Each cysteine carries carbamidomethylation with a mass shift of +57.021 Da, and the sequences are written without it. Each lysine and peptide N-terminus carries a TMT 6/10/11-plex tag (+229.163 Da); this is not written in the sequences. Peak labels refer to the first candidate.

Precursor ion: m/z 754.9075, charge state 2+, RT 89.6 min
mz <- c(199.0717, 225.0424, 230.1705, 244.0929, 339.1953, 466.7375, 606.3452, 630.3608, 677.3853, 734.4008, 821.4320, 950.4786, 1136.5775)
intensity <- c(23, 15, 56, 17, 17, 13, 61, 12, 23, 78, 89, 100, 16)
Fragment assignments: 606.3452 b3 | 677.3853 b4 | 734.4008 b5 | 821.4320 b6 | 950.4786 b7 | 1136.5775 b9 | 230.1705 cleaved tag
First choice: FTQAGSEVSALLG (prob. 99%)
Elemental formula: C64[13C]4H110N15[15N]O22
Monoisotopic mass: 1507.8085 Da
Precursor mass error: -5.3 ppm
Cleavages seen: 6 of 12
Protein: ATP synthase subunit beta (atp5f1b, A8WGC6)
Neutral mass: 1507.800 Da
Cleavage: one end was not made by the enzyme
Order not shown by the fragments: F1-Q3, V8-S9, A10-G13

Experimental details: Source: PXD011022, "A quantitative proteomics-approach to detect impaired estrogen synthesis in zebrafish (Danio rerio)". The biological material was derived from Danio rerio. The sample: material: liver; time: 21 days exposure. Protein cleavage by trypsin. The measurements were made on Q Exactive.